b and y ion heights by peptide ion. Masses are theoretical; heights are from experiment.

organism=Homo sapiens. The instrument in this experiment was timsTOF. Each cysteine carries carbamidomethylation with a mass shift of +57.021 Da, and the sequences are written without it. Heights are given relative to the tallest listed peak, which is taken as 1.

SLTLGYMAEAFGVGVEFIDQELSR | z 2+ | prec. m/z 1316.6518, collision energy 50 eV
375.235 = 1.00 <y3+>, 1184.566 = 0.62 <b11+>, 1292.648 = 0.70 <y11+>, 1340.656 = 0.77 <b13+>,
1448.738 = 0.69 <y13+>

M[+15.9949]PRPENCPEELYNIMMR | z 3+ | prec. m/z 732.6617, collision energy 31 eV
306.159 = 0.37 <y2+>, 371.171 = 0.37 <b6++>, 401.197 = 0.30 <b3+>, 437.200 = 0.39 <y3+>,
451.186 = 0.73 <b7++>, 535.262 = 0.25 <y8++>, 550.284 = 0.34 <y4+>, 564.234 = 0.39 <b9++>,
627.292 = 0.19 <b5+>, 628.755 = 0.60 <b10++>, 648.310 = 1.00 <y10++>, 664.327 = 0.30 <y5+>,
685.297 = 0.46 <b11++>, 728.325 = 0.23 <y11++>, 741.335 = 0.33 <b6+>, 766.829 = 0.18 <b12++>,
827.390 = 0.22 <y6+>, 880.393 = 0.32 <b14++>, 901.365 = 0.19 <b7+>, 940.474 = 0.14 <y7+>,
945.913 = 0.16 <b15++>, 1024.971 = 0.26 <y16++>, 1069.517 = 0.27 <y8+>, 1127.461 = 0.19 <b9+>,
1198.559 = 0.13 <y9+>, 1256.503 = 0.22 <b10+>, 1295.612 = 0.16 <y10+>, 1369.588 = 0.16 <b11+>

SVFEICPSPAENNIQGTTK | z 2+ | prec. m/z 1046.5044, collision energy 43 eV
406.230 = 0.44 <y4+>, 463.219 = 0.36 <b4+>, 576.303 = 0.53 <b5+>, 736.333 = 0.30 <b6+>,
833.386 = 1.00 <b7+>, 1172.591 = 0.21 <y11+>, 1356.675 = 0.41 <y13+>, 1516.706 = 0.27 <y14+>

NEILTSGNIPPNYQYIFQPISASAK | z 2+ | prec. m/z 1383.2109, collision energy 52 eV
673.388 = 1.00 <y7+>, 715.362 = 0.54 <b7+>, 801.446 = 0.28 <y8+>, 942.489 = 0.47 <b9+>,
948.515 = 0.67 <y9+>